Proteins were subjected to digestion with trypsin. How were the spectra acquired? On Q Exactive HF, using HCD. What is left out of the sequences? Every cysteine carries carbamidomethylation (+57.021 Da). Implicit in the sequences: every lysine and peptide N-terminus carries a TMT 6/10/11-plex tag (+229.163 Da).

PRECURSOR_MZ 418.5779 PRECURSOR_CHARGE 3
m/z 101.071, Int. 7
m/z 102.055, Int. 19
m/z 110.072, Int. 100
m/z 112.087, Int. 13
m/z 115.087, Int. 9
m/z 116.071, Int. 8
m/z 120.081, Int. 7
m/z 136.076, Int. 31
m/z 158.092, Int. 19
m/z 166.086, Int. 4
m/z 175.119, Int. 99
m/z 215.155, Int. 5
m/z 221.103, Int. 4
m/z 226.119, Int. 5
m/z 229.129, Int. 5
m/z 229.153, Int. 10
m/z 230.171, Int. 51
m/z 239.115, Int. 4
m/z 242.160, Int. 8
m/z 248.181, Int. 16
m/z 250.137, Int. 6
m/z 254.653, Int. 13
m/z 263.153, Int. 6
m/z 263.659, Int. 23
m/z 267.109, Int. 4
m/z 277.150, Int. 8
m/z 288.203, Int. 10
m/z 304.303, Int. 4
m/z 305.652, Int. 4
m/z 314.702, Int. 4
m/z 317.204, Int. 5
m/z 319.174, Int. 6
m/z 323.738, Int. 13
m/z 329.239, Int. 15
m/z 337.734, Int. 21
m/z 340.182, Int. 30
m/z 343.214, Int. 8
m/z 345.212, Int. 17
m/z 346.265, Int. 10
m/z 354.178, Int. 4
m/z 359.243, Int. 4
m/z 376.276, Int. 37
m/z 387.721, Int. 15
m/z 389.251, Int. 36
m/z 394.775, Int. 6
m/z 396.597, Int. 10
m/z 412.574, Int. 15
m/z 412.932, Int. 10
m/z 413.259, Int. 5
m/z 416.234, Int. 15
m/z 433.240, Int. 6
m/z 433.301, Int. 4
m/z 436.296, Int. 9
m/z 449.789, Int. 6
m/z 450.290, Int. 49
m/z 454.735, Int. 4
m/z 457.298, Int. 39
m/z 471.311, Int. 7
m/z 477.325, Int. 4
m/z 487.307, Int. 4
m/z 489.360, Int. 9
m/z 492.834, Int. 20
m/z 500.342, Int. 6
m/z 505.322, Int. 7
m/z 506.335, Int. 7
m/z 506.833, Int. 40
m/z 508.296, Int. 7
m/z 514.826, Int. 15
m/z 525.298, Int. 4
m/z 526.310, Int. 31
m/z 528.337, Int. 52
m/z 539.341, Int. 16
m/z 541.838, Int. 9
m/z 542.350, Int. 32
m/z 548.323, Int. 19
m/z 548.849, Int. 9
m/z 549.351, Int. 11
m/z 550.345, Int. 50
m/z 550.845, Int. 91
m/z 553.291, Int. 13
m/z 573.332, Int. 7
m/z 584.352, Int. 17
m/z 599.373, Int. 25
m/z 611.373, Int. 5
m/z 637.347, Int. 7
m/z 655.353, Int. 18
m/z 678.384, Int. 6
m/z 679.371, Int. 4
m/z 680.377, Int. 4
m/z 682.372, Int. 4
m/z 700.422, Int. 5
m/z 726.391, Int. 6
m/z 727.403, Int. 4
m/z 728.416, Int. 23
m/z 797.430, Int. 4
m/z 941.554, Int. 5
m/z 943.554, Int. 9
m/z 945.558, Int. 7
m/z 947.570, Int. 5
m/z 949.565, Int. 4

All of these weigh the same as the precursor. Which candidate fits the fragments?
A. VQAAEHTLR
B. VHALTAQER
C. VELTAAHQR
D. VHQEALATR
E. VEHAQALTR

Option A. b and y ions matched to peaks: 14 for A, 2 for B, 2 for C, 2 for D and 4 for E.

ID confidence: 0.99
Peak identities:
* 101.071 = immonium Q
* 102.055 = immonium E
* 110.072 = immonium H
* 112.087 = immonium R-NH3
* 158.092 = y1-NH3
* 175.119 = y1
* 230.171 = cleaved tag
* 254.653 = y4-H2O^2
* 263.659 = y4^2
* 288.203 = y2
* 319.174 = y5-H2O^2
* 329.239 = b1
* 389.251 = y3
* 412.574 = parent-H2O^3
* 433.240 = b6^2
* 454.735 = y8-NH3^2
* 457.298 = b2
* 500.342 = a3
* 508.296 = y4-H2O
* 526.310 = y4
* 528.337 = b3
* 599.373 = b4
* 637.347 = y5-H2O
* 655.353 = y5
* 700.422 = a5
* 726.391 = y6
* 728.416 = b5
* 797.430 = y7